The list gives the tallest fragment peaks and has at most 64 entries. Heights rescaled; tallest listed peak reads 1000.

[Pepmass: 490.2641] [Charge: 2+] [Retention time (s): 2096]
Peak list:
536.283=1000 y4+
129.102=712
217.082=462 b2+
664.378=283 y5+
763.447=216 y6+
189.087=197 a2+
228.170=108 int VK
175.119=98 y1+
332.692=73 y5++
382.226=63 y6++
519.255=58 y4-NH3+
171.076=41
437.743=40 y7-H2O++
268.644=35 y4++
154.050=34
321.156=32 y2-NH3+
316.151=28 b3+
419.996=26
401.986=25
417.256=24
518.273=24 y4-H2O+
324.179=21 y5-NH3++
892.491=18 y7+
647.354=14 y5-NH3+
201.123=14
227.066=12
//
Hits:
  SEVKPTYR 99%
Modifications: none
Elemental formula: C43H70N12O14
Precursor error: +0.2 ppm
Bonds covered: 5 of 7
Species: Homo sapiens
Peptide ends: one end was not made by the enzyme
Stretches of unproven order: P5-Y7

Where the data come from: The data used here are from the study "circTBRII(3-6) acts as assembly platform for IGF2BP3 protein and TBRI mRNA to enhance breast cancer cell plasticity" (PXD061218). Organism: Homo sapiens. Conditions of this sample: strain: MDA-MB-231; material: cell lysate; extract: RNA pull-down with biotinylated antisense probe, on-bead tryptic digest. Cleaved with trypsin. Fragmentation was carried out by HCD, with Orbitrap Exploris 480 as the instrument.